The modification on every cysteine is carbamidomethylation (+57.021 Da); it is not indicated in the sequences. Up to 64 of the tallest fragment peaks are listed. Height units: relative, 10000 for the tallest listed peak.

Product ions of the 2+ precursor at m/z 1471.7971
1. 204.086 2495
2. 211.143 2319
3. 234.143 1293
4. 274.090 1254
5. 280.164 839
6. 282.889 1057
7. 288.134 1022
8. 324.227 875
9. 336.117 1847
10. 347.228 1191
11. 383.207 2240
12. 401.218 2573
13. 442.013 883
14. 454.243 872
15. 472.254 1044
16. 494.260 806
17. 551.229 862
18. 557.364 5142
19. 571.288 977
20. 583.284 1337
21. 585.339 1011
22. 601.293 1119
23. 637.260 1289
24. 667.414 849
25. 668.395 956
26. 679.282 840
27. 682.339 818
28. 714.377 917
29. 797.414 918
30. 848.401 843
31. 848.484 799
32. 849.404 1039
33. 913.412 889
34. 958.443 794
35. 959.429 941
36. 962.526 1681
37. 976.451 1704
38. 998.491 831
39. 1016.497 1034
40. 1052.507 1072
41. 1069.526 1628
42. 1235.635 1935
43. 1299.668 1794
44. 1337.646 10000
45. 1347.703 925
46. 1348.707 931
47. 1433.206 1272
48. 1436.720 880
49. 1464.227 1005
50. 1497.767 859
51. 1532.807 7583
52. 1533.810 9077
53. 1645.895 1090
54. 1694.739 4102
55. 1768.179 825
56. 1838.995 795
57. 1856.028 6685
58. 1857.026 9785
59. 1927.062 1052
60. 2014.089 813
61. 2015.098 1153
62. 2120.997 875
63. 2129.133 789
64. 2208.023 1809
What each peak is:
  234.143 y2+
  347.228 y3+
  557.364 y5+
  848.484 y7+
  962.526 y8+
  1235.635 y10+
  1532.807 y13+
  1645.895 y14+
  1856.028 y16+
  1927.062 y17+
  2014.089 y18+
  401.218 b3+
  585.339 b5+
  714.377 b6+
  1016.497 b9+
  667.414 y6-H2O+
  668.395 y6-NH3+
  1838.995 y16-NH3+
  383.207 b3-H2O+
  797.414 b7-H2O+
  998.491 b9-H2O+
  1069.526 b10-H2O+
  324.227 PLL internal
  472.254 TWLA internal
  551.229 CINY internal
  571.288 PTVCI internal
  1533.810 y13+ M+1
  1857.026 y16+ M+1
  2015.098 y18+ M+1
Call: ITWLAETNSAPLLPTVCINYQPLISK
Reliability: 85%
Other candidates: another sequence or form (prob. 15%)
Chemical formula: C135H216N32O39S | Monoisotopic mass: 2941.5623 Da | Mass error: +5.9 ppm | Source protein: Bifunctional glutamate/proline--tRNA ligase (EPRS1, A0A671YUF6) | Position in protein: 612-637 | Order not fixed by the main ion series: I1-W3, L4-A5, T7-N8, P11-L12, P14-V16, C17-I18, Y20-Q21, P22-L23, S25-K26

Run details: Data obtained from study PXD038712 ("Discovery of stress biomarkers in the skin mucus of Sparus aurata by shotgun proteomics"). The origin of the sample is Sparus aurata. Sample details: material: skin mucus; treatment: hypoxia. Digest: trypsin. Data acquired on Q Exactive.